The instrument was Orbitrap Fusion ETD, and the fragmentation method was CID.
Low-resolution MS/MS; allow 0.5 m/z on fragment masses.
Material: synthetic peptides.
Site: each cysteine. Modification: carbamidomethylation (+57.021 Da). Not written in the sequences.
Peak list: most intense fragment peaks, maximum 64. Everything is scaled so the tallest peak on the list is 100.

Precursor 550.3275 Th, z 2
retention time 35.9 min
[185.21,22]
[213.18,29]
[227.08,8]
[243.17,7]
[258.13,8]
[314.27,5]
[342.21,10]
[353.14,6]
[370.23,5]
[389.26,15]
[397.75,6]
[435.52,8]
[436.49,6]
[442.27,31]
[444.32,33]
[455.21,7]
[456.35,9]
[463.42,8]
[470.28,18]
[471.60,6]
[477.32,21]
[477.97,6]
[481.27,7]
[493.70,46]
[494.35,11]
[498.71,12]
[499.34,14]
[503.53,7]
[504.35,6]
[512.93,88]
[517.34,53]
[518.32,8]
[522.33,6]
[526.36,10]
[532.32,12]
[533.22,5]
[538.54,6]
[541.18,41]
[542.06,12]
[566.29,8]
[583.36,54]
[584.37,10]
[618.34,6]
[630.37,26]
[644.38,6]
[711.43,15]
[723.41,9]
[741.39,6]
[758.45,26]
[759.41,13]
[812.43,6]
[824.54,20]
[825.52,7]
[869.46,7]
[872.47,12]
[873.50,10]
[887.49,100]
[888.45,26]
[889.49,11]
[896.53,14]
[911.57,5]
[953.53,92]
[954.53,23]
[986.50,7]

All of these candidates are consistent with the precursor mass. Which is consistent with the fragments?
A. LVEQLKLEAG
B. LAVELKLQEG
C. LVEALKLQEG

Answer: A (LVEQLKLEAG). The matched b and y ions number 17 for A, 5 for B and 9 for C.

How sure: confident
Ions assigned: 887.49: y(8) | 953.53: b(8) | 512.93: b(9)^2 | 583.36: b(5) | 517.34: y(5) | 493.70: y(9)^2 | 541.18: parent-18^2 | 444.32: y(8)^2 | 442.27: a(4) | 213.18: b(2) | 630.37: y(6) | 758.45: y(7) | 888.45: y(8) M+1 | 954.53: b(8) M+1 | 185.21: a(2) | 477.32: b(8)^2 | 824.54: b(7) | 470.28: b(4) | 389.26: y(4) | 711.43: b(6) | 499.34: y(5)-18 | 759.41: y(7) M+1 | 584.37: b(5) M+1 | 342.21: b(3) | 518.32: y(5) M+1 | 258.13: y(3)-18 | 566.29: b(5)-17 | 869.46: y(8)-18 | 986.50: y(9) | 825.52: b(7) M+1 | 741.39: y(7)-17 | 314.27: a(3)